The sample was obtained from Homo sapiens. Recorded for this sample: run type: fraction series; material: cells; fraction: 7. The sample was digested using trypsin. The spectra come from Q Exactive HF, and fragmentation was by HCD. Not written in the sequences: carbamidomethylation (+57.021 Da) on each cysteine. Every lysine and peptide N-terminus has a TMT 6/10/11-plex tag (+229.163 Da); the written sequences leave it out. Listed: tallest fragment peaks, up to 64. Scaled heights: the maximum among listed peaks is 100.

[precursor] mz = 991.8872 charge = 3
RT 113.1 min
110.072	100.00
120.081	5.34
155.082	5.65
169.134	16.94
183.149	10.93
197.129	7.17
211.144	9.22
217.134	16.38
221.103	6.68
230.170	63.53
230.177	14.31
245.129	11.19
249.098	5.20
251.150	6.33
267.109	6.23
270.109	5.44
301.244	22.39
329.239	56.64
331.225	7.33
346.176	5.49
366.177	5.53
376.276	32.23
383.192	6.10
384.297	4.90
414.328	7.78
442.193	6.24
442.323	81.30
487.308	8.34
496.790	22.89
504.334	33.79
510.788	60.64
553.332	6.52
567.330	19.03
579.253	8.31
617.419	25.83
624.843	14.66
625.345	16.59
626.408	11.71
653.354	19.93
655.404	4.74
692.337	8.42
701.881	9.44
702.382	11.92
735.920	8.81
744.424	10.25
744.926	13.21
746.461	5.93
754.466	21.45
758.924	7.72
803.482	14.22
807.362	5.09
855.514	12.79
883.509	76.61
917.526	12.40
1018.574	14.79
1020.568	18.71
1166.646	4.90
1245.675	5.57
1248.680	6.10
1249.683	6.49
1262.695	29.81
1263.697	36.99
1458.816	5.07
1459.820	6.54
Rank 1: VIPSQEHLN[+0.9840]GPLPVPFTNGEIQK - 99%
Modifications: deamidation on N9; Precursor error: +0.7 ppm; Matched intensity: 90%; Bonds covered: 19 of 22; Protein match: Na(+)/H(+) exchange regulatory cofactor NHE-RF1 (NHERF1, O14745); Position in protein: 244-266; Precursor neutral mass: 2972.640 Da
Annotation:
110.072	100.00 = immonium H
120.081	5.34 = immonium F
155.082	5.65 = internal GP
169.134	16.94 = internal PV-28
183.149	10.93 = internal IP-28
197.129	7.17 = internal PV
211.144	9.22 = internal IP
217.134	16.38 = internal PF-28
221.103	6.68 = ?
230.170	63.53 = tag ion
230.177	14.31 = ?
245.129	11.19 = internal PF
249.098	5.20 = internal EH-18
251.150	6.33 = internal HL
267.109	6.23 = internal EH
270.109	5.44 = internal N[+0.9840]GP
301.244	22.39 = a1
329.239	56.64 = b1
331.225	7.33 = ?
346.176	5.49 = internal PFT
366.177	5.53 = internal HLN[+0.9840]
376.276	32.23 = y1
383.192	6.10 = internal LN[+0.9840]GP
384.297	4.90 = ?
414.328	7.78 = a2
442.193	6.24 = internal PSQE
442.323	81.30 = b2
487.308	8.34 = y2-17
496.790	22.89 = ?
504.334	33.79 = y2
510.788	60.64 = b7^2
553.332	6.52 = ?
567.330	19.03 = b8^2
579.253	8.31 = internal PSQEH
617.419	25.83 = y3
624.843	14.66 = b9^2
625.345	16.59 = b9^2+i
626.408	11.71 = b4
653.354	19.93 = b10^2
655.404	4.74 = ?
692.337	8.42 = internal PSQEHL
701.881	9.44 = b11^2
702.382	11.92 = b11^2+i
735.920	8.81 = ?
744.424	10.25 = ?
744.926	13.21 = ?
746.461	5.93 = y4
754.466	21.45 = b5
758.924	7.72 = ?
803.482	14.22 = y5
807.362	5.09 = ?
855.514	12.79 = a6
883.509	76.61 = b6
917.526	12.40 = y6
1018.574	14.79 = y7
1020.568	18.71 = b7
1166.646	4.90 = ?
1245.675	5.57 = y9-17
1248.680	6.10 = b9
1249.683	6.49 = b9+i
1262.695	29.81 = y9
1263.697	36.99 = y9+i
1458.816	5.07 = y11
1459.820	6.54 = y11+i